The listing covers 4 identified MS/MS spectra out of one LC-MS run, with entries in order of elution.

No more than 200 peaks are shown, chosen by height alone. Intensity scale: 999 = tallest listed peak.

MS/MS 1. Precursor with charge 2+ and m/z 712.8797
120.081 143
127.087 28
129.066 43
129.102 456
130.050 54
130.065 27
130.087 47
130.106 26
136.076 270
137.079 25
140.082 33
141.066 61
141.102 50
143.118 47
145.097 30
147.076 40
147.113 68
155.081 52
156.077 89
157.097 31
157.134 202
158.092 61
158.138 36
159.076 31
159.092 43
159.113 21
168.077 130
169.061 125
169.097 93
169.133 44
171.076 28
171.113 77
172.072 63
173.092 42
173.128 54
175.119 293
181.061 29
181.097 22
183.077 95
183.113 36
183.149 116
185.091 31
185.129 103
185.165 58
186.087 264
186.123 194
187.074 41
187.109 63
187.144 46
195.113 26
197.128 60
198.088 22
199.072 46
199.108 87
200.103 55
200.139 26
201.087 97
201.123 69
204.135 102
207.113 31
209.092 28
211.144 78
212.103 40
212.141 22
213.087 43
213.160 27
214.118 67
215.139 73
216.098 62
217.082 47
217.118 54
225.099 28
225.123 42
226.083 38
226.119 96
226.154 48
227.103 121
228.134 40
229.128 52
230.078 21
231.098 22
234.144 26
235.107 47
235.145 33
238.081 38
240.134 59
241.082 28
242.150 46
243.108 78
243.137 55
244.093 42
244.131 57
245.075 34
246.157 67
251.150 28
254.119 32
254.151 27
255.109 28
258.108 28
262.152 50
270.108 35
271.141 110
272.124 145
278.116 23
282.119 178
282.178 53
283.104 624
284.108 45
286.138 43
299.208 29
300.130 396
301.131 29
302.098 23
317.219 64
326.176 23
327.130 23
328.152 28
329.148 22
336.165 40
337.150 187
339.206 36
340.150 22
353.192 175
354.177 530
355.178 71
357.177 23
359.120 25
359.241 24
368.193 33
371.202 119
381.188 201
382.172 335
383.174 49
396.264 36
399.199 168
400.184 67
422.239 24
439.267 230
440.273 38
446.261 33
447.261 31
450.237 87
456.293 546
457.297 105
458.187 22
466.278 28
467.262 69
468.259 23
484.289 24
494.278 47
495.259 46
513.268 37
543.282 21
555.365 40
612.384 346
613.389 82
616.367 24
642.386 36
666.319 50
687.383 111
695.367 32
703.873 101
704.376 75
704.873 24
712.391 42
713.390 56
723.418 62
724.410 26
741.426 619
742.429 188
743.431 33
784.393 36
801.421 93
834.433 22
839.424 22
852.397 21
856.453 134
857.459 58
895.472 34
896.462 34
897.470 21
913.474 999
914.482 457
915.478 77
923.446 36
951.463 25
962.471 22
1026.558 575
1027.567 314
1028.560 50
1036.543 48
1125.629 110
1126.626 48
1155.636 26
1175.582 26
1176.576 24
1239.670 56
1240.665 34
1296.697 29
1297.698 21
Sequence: QGNVIGDEGVPIAR (confident)
Modifications: none; Calculated monoisotopic mass: 1423.7419 Da; Matched intensity: 62%; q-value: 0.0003
Annotated peaks: 129.10 is int(GV-CO), 143.12 is int(IG-CO), 157.10 is int(GV), 157.13 is int(IA-CO), 158.09 is a2, 158.14 is int(IA-CO) iso1, 168.08 is b2-H2O, 169.06 is b2-NH3, 169.13 is int(VP-CO), 171.11 is int(IG), 172.07 is int(GN), 175.12 is y1, 183.15 is int(PI-CO), 185.13 is int(IA), 185.17 is int(VI-CO), 186.09 is b2, 186.12 is int(NV-CO), 197.13 is int(VP), 211.14 is int(PI), 213.16 is int(VI), 214.12 is int(NV), 217.08 is int(DE-CO), 229.13 is y2-NH3, 245.08 is int(DE), 246.16 is y2, 254.15 is int(GVP), 271.14 is int(GNV), 282.12 is b3-H2O, 283.10 is b3-NH3, 284.11 is b3-NH3 iso1, 286.14 is int(IGD), 300.13 is b3, 301.13 is b3 iso1, 302.10 is int(GDE), 359.12 is int(GDEG), 359.24 is y3, 371.20 is a4, 381.19 is b4-H2O, 382.17 is b4-NH3, 383.17 is b4-NH3 iso1, 399.20 is b4, 439.27 is y4-NH3, 440.27 is y4-NH3 iso1, 456.29 is y4, 457.30 is y4 iso1, 494.28 is b5-H2O, 495.26 is b5-NH3, 555.37 is y5, 612.38 is y6, 613.39 is y6 iso1, 666.32 is b7-H2O, 703.87 is precursor-H2O^2, 704.38 is precursor-H2O^2 iso1, 704.87 is precursor-H2O^2 iso2, 723.42 is y7-H2O, 741.43 is y7, 742.43 is y7 iso1, 743.43 is y7 iso2, 839.42 is y8-NH3, 856.45 is y8, 857.46 is y8 iso1, 895.47 is y9-H2O, 913.47 is y9, 914.48 is y9 iso1, 915.48 is y9 iso2, 1026.56 is y10, 1027.57 is y10 iso1, 1125.63 is y11, 1126.63 is y11 iso1, 1239.67 is y12, 1240.67 is y12 iso1, 1296.70 is y13, 1297.70 is y13 iso1

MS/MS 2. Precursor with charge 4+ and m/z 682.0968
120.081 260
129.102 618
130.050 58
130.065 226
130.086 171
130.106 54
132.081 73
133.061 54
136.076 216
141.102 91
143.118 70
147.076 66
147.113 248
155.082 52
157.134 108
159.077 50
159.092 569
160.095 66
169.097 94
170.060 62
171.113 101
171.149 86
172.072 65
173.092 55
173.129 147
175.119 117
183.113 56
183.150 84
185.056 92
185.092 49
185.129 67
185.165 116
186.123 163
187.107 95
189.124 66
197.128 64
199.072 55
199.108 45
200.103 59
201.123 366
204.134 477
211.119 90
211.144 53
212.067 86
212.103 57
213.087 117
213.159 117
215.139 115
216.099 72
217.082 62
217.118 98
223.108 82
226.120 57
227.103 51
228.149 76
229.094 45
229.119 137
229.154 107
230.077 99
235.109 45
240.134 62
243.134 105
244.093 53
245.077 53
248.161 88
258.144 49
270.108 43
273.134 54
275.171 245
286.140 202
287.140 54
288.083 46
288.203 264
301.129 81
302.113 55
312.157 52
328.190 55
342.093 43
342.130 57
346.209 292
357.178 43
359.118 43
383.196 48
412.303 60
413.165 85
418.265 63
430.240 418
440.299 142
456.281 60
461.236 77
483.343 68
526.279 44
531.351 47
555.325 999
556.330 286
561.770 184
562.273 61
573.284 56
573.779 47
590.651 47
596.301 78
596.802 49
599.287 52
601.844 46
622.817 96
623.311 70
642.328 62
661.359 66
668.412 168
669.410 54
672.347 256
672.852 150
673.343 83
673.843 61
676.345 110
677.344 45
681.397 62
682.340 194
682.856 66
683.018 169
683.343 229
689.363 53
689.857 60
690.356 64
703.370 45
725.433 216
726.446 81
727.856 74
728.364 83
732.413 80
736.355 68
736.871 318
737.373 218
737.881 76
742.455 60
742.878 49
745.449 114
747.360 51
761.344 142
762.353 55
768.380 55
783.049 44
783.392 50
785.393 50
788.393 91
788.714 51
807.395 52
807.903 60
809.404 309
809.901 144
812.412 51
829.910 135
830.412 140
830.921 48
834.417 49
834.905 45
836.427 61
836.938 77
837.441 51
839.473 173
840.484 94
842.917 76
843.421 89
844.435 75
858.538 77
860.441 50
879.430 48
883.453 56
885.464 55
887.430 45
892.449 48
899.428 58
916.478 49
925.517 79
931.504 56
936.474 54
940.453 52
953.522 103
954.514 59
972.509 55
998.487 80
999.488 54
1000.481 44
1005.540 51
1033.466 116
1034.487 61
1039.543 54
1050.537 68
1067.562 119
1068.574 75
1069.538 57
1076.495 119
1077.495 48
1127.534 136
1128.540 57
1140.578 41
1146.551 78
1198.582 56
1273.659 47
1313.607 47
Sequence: ARLVDIGNNNWEVVREVGNEDAAGK (confident)
Modifications: none; Calculated monoisotopic mass: 2724.3580 Da; Matched intensity: 40%; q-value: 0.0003
Annotated peaks: 129.10 is y1-H2O, 130.09 is y1-NH3, 147.11 is y1, 159.09 is imm W, 160.10 is imm W iso1, 186.12 is y2-H2O, 187.11 is y2-NH3, 200.10 is int(AAG), 204.13 is y2, 211.12 is b2-NH3, 228.15 is b2, 258.14 is y3-NH3, 275.17 is y3, 286.14 is int(DIG), 287.14 is int(DIG) iso1, 328.19 is int(LVD), 346.21 is y4, 359.12 is int(NED), 412.30 is a4, 440.30 is b4, 461.24 is y5, 555.33 is b5, 556.33 is b5 iso1, 573.28 is y11^2, 622.82 is y12^2, 668.41 is b6, 669.41 is b6 iso1, 672.35 is y13^2, 672.85 is y13^2 iso1, 725.43 is b7, 728.36 is y14-NH3^2, 736.87 is y14^2, 737.37 is y14^2 iso1, 737.88 is y14^2 iso2, 761.34 is y8, 762.35 is y8 iso1, 829.91 is y15^2, 830.41 is y15^2 iso1, 830.92 is y15^2 iso2, 839.47 is b8, 840.48 is b8 iso1, 925.52 is a9, 953.52 is b9, 1050.54 is b10-NH3, 1067.56 is b10, 1068.57 is b10 iso1, 1127.53 is y11-H2O, 1128.54 is y11-H2O iso1

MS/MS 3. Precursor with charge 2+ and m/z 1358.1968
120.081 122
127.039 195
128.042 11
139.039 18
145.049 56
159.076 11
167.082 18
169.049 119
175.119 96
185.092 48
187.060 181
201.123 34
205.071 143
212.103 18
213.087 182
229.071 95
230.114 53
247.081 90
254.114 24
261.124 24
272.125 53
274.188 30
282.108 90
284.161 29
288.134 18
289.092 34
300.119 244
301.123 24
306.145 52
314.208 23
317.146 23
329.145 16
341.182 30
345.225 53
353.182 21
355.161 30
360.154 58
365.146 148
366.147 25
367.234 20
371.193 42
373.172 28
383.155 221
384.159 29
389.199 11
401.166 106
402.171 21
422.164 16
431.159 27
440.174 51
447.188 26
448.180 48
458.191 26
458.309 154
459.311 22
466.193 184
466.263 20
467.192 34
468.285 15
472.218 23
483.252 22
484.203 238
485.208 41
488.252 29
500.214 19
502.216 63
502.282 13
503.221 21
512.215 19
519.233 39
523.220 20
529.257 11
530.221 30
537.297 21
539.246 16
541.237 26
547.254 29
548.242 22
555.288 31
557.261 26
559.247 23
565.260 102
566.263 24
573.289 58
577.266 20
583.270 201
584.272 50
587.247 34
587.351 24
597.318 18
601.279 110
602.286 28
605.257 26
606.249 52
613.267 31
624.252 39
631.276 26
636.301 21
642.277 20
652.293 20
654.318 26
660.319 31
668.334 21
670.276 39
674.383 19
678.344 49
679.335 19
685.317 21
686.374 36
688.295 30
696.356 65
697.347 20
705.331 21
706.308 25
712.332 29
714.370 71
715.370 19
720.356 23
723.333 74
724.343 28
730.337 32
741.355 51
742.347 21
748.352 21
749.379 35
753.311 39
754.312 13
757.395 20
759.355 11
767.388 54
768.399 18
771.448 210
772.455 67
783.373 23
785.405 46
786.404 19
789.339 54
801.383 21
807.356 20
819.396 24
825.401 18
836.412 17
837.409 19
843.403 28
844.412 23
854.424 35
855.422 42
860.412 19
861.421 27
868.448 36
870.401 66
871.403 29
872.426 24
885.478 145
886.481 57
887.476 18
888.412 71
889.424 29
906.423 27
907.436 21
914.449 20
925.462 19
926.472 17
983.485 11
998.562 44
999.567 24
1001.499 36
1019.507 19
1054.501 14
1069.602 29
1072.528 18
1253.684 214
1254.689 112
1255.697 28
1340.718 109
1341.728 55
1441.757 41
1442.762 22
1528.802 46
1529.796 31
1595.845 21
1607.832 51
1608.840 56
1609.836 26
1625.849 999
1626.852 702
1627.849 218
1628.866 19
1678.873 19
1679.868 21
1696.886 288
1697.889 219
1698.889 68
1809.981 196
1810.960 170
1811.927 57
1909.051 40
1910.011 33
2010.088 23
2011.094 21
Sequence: SAFPDSTTVLAPSTSPSAINPSELAVR (confident)
Modifications: none; Calculated monoisotopic mass: 2714.3763 Da; Matched intensity: 53%; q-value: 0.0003
Annotated peaks: 120.08 is imm F, 159.08 is b2, 167.08 is int(PS-H2O), 175.12 is y1, 185.09 is int(PS), 201.12 is int(TV), 212.10 is int(NP), 213.09 is int(PD), 254.11 is int(SPS-H2O), 272.13 is int(SPS), 274.19 is y2, 282.11 is int(PDS-H2O), 288.13 is b3-H2O, 300.12 is int(PDS), 301.12 is int(PDS) iso1, 306.15 is b3, 314.21 is int(TVL), 345.23 is y3, 360.15 is int(FPD), 373.17 is int(PSTS), 401.17 is int(PDST), 402.17 is int(PDST) iso1, 447.19 is int(FPDS), 458.31 is y4, 459.31 is y4 iso1, 500.21 is b5-H2O, 502.22 is int(PDSTT), 503.22 is int(PDSTT) iso1, 557.26 is int(PSTSPS), 577.27 is a6, 587.25 is b6-H2O, 587.35 is y5, 601.28 is int(PDSTTV), 602.29 is int(PDSTTV) iso1, 605.26 is b6, 674.38 is y6, 688.30 is b7-H2O, 706.31 is b7, 789.34 is b8-H2O, 807.36 is b8, 868.45 is y8-NH3, 885.48 is y8, 886.48 is y8 iso1, 887.48 is y8 iso2, 888.41 is b9-H2O, 889.42 is b9-H2O iso1, 906.42 is b9, 998.56 is y9, 999.57 is y9 iso1, 1001.50 is b10-H2O, 1019.51 is b10, 1069.60 is y10, 1072.53 is b11-H2O, 1253.68 is y12, 1254.69 is y12 iso1, 1255.70 is y12 iso2, 1340.72 is y13, 1341.73 is y13 iso1, 1441.76 is y14, 1442.76 is y14 iso1, 1528.80 is y15, 1529.80 is y15 iso1, 1607.83 is y16-H2O, 1608.84 is y16-H2O iso1, 1609.84 is y16-H2O iso2, 1625.85 is y16, 1626.85 is y16 iso1, 1627.85 is y16 iso2, 1678.87 is y17-H2O, 1679.87 is y17-H2O iso1, 1696.89 is y17, 1697.89 is y17 iso1, 1698.89 is y17 iso2, 1809.98 is y18, 1909.05 is y19, 2010.09 is y20, 2011.09 is y20 iso1

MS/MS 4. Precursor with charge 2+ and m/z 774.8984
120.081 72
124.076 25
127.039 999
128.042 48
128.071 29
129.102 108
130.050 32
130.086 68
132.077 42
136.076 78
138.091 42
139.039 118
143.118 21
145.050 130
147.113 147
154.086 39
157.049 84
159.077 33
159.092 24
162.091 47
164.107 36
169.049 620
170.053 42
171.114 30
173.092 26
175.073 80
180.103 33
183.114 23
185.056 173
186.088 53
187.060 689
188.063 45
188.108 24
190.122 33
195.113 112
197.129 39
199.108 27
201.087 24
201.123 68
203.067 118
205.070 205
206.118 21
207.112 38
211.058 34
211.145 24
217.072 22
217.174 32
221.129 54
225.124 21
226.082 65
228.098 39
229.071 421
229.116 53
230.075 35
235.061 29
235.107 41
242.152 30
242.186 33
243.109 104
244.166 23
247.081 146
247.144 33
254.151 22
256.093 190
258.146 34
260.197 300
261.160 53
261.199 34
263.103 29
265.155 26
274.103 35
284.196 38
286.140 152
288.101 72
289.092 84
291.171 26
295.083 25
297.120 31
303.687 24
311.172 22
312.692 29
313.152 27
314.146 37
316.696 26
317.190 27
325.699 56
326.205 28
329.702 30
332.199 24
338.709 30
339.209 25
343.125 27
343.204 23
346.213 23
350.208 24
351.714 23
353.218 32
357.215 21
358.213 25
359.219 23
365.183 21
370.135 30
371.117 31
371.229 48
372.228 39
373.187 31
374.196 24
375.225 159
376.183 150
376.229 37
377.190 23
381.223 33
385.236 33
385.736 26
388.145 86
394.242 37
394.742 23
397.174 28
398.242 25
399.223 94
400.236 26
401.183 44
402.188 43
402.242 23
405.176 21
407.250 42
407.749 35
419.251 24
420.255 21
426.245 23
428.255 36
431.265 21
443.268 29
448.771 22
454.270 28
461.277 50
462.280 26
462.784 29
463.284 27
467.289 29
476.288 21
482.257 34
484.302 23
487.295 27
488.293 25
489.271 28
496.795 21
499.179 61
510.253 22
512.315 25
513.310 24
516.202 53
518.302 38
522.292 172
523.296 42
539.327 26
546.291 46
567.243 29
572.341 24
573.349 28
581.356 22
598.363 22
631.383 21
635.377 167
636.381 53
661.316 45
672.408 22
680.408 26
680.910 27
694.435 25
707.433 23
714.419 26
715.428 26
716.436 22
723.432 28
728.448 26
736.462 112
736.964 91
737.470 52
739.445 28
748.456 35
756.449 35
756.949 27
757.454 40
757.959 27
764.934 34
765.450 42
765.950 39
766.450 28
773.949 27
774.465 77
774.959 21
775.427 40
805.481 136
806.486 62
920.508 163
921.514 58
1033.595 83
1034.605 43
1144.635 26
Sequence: DSANQLDGILFDIK (confident)
Modifications: none; Calculated monoisotopic mass: 1547.7831 Da; Matched intensity: 28%; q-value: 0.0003
Annotated peaks: 120.08 is imm F, 129.10 is y1-H2O, 130.09 is y1-NH3, 147.11 is y1, 175.07 is a2, 185.06 is b2-H2O, 203.07 is b2, 242.19 is y2-H2O, 256.09 is b3-H2O, 260.20 is y2, 261.20 is y2 iso1, 274.10 is b3, 284.20 is int(GIL), 286.14 is int(LDG), 314.15 is int(ANQ), 357.22 is y3-H2O, 370.14 is b4-H2O, 371.12 is b4-NH3, 375.23 is y3, 376.23 is y3 iso1, 388.15 is b4, 394.24 is y7-H2O^2, 394.74 is y7-H2O^2 iso1, 399.22 is int(LDGI), 431.27 is int(GILF), 489.27 is int(ILFD), 499.18 is b5-NH3, 516.20 is b5, 522.29 is y4, 523.30 is y4 iso1, 635.38 is y5, 636.38 is y5 iso1, 748.46 is y6, 805.48 is y7, 806.49 is y7 iso1, 920.51 is y8, 921.51 is y8 iso1, 1033.60 is y9, 1034.61 is y9 iso1, 1144.64 is y10-NH3

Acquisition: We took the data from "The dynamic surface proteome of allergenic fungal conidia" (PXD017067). Conditions of this sample: organism: Alternaria alternata; material: resting conidia. Digestion protease: trypsin. What were the spectra measured on? Q Exactive.